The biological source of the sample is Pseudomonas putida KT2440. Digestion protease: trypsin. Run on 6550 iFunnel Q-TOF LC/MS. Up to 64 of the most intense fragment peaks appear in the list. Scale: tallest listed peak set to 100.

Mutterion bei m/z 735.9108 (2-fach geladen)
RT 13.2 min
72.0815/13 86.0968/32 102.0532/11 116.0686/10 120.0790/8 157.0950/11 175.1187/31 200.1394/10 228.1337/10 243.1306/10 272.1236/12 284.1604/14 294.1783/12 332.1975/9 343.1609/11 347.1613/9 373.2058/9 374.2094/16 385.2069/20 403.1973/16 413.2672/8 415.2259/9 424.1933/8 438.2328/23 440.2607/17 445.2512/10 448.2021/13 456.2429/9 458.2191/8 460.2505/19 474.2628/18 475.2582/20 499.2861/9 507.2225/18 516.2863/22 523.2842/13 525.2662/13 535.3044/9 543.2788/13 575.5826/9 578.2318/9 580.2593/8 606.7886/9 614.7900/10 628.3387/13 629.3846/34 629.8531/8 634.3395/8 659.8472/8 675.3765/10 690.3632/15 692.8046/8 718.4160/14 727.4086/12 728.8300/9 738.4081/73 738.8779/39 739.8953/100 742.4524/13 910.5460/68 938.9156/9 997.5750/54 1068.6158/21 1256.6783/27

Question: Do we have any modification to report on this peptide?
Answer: No modification to report.

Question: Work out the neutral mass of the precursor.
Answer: Computed: 1469.807 Da. Method: (m/z − 1.00728) × 2.

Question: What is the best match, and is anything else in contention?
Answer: ITSTASPALIAAAQR
Est. probability: 0.99
Close rivals: none

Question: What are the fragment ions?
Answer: 910.5460 = y(9) | 997.5750 = y(10) | 86.0968 = immonium L/I | 175.1187 = y(1) | 1256.6783 = y(13) | 516.2863 = y(5) | 1068.6158 = y(11) | 385.2069 = b(4)-H2O | 474.2628 = b(5) | 374.2094 = y(3) | 284.1604 = b(3)-H2O | 543.2788 = b(6)-H2O | 742.4524 = y(7) | 727.4086 = precursor-NH3^2 | 445.2512 = y(4) | 499.2861 = y(10)^2 | 456.2429 = b(5)-H2O

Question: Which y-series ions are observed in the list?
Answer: y1, y3, y4, y5, y7, y9, y10, y11 and y13.

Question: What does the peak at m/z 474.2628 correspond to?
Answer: That's b(5) at m/z 474.2628, in other words the first 5 residues (ITSTA), charge 1+.

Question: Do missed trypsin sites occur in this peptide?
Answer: None were missed.

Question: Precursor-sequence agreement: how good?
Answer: The error is -8.9 ppm relative to the theoretical m/z of 735.9174.